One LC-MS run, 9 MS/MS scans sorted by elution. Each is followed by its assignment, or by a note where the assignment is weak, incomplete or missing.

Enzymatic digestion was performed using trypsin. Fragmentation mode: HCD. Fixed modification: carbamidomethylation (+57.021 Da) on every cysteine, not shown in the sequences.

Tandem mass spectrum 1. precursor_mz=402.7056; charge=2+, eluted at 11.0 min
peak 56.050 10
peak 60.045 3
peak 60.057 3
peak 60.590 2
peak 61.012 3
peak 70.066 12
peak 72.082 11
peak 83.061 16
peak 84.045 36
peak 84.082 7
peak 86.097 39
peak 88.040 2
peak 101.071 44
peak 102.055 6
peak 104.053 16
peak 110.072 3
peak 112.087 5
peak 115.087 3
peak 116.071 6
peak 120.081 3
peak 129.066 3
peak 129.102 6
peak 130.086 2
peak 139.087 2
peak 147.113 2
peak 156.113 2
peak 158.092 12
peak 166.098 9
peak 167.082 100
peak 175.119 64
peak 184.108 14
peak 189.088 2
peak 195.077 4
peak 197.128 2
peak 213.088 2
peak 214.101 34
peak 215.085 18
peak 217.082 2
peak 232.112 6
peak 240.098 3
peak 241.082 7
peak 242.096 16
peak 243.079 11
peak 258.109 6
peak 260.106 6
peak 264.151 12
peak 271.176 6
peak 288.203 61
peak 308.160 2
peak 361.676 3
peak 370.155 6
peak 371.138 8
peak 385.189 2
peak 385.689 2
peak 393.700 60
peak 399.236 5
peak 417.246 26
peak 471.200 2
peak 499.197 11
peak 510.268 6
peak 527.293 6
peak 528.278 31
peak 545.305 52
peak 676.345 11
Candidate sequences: {"VCAGELR": "60%"}
Precursor neutral mass: 803.397 Da
Assigned peaks: {"y1": 175.119, "y2": 288.203, "p-H2O 2+": 393.700, "y5": 545.305, "int(AG-CO)": 101.071, "immonium L/I": 86.097, "immonium E-H2O": 84.045, "y5-NH3": 528.278, "y3": 417.246, "b2-H2O": 242.096, "y1-NH3": 158.092, "y5-H2O 2+": 264.151, "immonium V": 72.082, "b5-H2O": 499.197, "y5-H2O": 527.293, "b4-H2O": 370.155, "y2-NH3": 271.176, "immonium E": 102.055, "a2": 232.112, "int(AGE)": 258.109, "b2": 260.106, "y3-H2O": 399.236, "immonium R-NH3": 112.087, "int(AG)": 129.066, "int(AGE-H2O)": 240.098}

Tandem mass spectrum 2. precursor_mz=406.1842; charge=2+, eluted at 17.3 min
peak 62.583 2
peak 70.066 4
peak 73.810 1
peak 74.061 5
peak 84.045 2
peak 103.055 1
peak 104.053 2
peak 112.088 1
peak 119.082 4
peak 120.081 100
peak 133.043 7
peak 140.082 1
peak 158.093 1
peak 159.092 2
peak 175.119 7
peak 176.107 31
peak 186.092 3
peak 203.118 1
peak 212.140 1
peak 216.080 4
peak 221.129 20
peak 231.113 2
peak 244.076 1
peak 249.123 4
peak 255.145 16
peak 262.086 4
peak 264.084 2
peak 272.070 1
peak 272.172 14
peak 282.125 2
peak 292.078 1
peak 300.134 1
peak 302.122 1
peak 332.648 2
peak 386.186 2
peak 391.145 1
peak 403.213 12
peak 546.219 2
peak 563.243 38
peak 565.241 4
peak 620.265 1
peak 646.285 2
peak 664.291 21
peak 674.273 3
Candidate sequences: no confident match
Precursor neutral mass: 810.354 Da

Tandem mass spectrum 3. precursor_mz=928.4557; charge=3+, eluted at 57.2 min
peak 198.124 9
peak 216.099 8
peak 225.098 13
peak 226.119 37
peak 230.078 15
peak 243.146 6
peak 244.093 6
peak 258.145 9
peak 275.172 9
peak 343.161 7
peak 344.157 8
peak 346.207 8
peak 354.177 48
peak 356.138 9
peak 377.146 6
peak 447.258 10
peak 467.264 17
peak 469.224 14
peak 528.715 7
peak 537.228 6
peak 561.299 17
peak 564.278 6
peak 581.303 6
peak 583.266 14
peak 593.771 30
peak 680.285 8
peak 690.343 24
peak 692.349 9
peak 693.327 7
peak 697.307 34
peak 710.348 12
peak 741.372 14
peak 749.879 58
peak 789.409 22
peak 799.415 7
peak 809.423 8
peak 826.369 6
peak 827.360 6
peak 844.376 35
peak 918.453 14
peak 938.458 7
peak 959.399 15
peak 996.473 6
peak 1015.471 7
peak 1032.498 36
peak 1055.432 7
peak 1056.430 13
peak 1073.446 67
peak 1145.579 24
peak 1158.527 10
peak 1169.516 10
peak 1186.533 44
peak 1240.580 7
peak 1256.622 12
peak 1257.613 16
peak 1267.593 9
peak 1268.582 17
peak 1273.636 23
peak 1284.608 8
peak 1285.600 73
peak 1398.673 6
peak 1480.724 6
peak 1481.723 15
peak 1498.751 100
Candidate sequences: {"HSMLNNFNNIVPQQLNEVENTAQK at M+1": "90%"}
Matched intensity: 66%
Precursor neutral mass: 2782.345 Da (M+1 peak)
Order not shown by the fragments: H1-S2, N8-I10, P12-Q13, Q23-K24
Assigned peaks: {"y13": 1498.751, "y13 2+": 749.879, "int(PQQ)": 354.177, "int(PQ)": 226.119, "y9": 1032.498, "b7": 844.376, "b6": 697.307, "y6": 690.343, "y10": 1145.579, "y11": 1273.636, "y7": 789.409, "int(PQQL)": 467.264, "y5": 561.299, "y13-NH3": 1481.723, "b4": 469.224, "y13-NH3 2+": 741.372, "b5": 583.266, "y8": 918.453, "b2": 225.098, "b9-NH3 isotope": 1056.430, "int(PQQLNE)": 710.348, "y11-NH3": 1256.622, "y4": 447.258, "y2": 275.172, "b3": 356.138, "y2-NH3": 258.145, "b11-NH3": 1267.593, "y12-H2O 2+": 692.349, "int(PQ-CO)": 198.124, "b6-NH3": 680.285, "b11": 1284.608, "int(NT)": 216.099, "y3": 346.207, "b9-NH3": 1055.432, "y9-NH3": 1015.471, "y14 2+": 799.415, "int(NEV)": 343.161, "int(NE)": 244.093, "b7-H2O": 826.369, "int(PQQLN)": 581.303}

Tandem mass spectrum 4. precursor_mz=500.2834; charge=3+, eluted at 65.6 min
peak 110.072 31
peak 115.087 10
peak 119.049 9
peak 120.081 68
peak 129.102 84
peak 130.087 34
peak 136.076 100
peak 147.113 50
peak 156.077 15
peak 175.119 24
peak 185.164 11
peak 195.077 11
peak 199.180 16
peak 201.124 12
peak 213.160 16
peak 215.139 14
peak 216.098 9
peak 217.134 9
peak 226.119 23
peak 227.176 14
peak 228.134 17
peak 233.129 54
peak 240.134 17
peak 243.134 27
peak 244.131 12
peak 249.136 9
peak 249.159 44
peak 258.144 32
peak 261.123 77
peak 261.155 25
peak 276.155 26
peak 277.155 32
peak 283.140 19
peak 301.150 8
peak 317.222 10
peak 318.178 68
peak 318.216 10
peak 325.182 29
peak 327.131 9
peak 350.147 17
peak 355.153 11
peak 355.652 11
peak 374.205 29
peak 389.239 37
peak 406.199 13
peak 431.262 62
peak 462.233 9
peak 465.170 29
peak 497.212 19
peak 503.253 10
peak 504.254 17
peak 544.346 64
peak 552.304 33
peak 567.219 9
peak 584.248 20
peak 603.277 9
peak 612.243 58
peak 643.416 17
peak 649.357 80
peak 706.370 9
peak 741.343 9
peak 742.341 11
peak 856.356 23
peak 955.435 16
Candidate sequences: unknown
Precursor neutral mass: 1497.828 Da
A peptide near this m/z would explain some peaks: DPDHFPFVLLGNK [z=3] - y1 147.113, y2 261.155, y3 318.178, y4 431.262, b4 465.170, y5 544.346, b5 612.243, y6 643.416, b8 955.435

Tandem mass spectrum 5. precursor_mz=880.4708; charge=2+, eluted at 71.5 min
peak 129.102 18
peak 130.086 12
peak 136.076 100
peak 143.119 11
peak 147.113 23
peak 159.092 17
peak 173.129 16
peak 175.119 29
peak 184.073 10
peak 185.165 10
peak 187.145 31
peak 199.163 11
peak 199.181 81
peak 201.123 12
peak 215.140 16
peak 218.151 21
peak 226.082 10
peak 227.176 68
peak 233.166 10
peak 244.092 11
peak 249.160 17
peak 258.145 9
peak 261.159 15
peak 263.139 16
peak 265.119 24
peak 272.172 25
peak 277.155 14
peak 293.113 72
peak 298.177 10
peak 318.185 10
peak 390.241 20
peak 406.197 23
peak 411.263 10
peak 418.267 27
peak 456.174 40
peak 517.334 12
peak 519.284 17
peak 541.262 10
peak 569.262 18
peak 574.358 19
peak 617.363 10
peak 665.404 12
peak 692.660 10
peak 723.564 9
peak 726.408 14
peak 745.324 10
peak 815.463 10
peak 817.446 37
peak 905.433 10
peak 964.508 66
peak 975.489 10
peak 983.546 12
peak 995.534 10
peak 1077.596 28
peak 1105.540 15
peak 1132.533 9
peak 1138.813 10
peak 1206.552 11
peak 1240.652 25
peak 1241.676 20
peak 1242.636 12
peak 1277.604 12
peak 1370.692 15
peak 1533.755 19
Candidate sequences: no reliable match
Precursor neutral mass: 1758.927 Da
A peptide near this m/z would explain some peaks: LIYEYLFNEGVTVAK [z=2] - y1 147.113, y2 218.151, b2 227.176, b3 390.241, y4 418.267, y5 517.334, b4 519.284, y6 574.358, y8 817.446, y9 964.508, y10 1077.596, y11 1240.652

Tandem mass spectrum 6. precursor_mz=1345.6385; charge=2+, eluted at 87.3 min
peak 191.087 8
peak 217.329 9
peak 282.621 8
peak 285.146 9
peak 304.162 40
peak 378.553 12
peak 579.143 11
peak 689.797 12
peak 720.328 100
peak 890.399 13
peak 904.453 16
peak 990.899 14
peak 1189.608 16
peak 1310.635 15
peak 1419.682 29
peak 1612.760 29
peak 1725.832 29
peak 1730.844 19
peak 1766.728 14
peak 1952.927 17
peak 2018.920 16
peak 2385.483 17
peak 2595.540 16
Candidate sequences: not identified
Precursor neutral mass: 2689.262 Da

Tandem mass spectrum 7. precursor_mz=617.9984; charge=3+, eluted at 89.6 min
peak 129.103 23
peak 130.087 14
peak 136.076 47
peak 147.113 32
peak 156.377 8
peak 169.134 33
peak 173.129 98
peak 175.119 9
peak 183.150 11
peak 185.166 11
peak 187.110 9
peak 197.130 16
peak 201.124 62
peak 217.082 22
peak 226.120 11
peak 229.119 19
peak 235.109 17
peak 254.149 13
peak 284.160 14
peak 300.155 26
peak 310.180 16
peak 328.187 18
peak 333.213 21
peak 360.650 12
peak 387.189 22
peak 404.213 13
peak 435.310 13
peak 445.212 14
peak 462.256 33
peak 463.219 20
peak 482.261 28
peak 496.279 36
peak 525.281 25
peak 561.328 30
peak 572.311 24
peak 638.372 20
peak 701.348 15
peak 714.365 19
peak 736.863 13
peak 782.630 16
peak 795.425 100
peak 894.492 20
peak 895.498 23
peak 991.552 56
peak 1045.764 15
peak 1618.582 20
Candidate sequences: no reliable match
Precursor neutral mass: 1850.973 Da

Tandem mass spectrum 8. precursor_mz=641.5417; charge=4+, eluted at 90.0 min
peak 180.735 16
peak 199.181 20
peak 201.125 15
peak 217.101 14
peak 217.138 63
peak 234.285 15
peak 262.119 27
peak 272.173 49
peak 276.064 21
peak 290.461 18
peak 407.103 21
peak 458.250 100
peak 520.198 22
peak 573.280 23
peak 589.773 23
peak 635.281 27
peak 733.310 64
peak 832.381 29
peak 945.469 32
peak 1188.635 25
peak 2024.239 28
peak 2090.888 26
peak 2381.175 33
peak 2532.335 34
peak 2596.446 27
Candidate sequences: unidentified
Precursor neutral mass: 2562.138 Da

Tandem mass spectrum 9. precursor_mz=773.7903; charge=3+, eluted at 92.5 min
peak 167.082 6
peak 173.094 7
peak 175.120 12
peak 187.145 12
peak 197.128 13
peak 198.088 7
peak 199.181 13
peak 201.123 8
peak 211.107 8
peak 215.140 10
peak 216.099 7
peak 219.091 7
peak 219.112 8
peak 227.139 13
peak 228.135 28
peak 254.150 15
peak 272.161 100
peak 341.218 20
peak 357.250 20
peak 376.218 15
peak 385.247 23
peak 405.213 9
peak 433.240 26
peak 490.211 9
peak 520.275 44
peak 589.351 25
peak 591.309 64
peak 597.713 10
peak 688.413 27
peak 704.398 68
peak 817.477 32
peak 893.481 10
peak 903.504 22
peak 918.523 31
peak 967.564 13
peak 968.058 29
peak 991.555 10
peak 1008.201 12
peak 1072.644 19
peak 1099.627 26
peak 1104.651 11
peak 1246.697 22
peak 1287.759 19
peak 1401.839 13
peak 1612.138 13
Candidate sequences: no confident match
Precursor neutral mass: 2318.349 Da